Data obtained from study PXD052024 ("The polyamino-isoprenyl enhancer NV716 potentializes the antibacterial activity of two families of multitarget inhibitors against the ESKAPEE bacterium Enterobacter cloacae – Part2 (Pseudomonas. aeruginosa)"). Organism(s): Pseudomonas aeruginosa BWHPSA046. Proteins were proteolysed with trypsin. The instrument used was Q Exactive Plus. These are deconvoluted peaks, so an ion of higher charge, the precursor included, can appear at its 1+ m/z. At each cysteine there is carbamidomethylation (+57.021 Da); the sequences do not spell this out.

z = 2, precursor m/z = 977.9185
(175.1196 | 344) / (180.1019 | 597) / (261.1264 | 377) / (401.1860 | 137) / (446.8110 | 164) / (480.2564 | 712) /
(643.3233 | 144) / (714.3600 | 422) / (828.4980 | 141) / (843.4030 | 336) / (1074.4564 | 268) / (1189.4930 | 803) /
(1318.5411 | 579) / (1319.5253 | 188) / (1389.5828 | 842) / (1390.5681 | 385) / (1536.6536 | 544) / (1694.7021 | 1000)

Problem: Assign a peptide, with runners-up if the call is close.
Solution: LM[Oxidation]GTFAEDCAEAYGFTR - 0.99

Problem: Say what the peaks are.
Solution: 1694.70 = y15, 1389.58 = y12, 1189.49 = y10, 480.26 = y4, 1318.54 = y11, 1536.65 = y13, 714.36 = y6, 261.13 = b2, 175.12 = y1, 843.40 = y7, 1074.46 = y9, 643.32 = y5, 401.19 = b4-H2O

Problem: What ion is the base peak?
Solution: Assignment for m/z 1694.7021: y15, i.e. the last 15 residues (GTFAEDCAEAYGFTR), charge 1+.

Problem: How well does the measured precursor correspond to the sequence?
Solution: m/z (calc) = 977.9191; error = -0.6 ppm.